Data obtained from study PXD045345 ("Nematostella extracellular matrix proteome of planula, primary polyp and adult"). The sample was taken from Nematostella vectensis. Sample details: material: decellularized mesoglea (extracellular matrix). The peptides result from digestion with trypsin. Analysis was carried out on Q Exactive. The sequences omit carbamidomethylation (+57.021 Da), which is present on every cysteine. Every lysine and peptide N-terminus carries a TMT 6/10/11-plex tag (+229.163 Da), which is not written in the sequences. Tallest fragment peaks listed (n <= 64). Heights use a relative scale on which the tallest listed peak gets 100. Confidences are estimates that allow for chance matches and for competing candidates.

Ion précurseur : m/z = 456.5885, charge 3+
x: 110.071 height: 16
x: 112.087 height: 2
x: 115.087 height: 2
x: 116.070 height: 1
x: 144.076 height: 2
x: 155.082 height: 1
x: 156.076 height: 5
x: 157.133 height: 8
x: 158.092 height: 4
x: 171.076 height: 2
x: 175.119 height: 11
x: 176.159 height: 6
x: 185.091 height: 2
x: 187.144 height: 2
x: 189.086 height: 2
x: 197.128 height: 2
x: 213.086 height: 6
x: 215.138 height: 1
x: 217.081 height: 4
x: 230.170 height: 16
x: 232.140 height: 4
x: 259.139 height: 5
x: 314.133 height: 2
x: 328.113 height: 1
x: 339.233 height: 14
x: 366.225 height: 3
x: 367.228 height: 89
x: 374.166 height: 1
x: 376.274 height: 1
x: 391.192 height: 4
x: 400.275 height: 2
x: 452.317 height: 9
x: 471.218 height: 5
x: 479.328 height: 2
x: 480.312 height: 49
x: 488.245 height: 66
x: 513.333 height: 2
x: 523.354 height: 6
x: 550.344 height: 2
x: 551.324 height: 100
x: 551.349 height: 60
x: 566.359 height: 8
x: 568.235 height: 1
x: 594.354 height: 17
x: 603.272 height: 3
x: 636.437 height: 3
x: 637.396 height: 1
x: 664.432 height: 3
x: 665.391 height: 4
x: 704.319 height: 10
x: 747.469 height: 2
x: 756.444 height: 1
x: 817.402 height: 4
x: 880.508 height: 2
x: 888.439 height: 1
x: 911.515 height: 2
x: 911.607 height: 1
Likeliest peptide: HIAITDPDTR, probability 99%
Mods: only the fixed ones
Theoretical neutral mass: 1366.7408 Da
Matched intensity: 70%
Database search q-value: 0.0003
From protein: Cadherin domain-containing protein (NEMVEDRAFT_v1g207897, A7S788)
Position in protein: 981-990
Peak annotations: 110.07 immonium H, 112.09 immonium R-NH3, 158.09 y1-NH3, 175.12 y1, 185.09 internal-DP-CO, 187.14 internal-IT-CO, 189.09 internal-TD-CO, 197.13 internal-IT-H2O, 213.09 internal-DP, 215.14 internal-IT, 217.08 internal-TD, 230.17 whole tag, 259.14 y2-NH3, 314.13 internal-TDP, 328.11 internal-DPD, 339.23 a1, 367.23 b1, 374.17 y3-NH3, 391.19 y3, 452.32 a2, 471.22 y4-NH3, 480.31 b2, 488.25 y4, 523.35 a3, 551.35 b3, 603.27 y5, 636.44 a4, 664.43 b4, 704.32 y6, 747.47 b5-H2O, 817.40 y7, 880.51 b6, 888.44 y8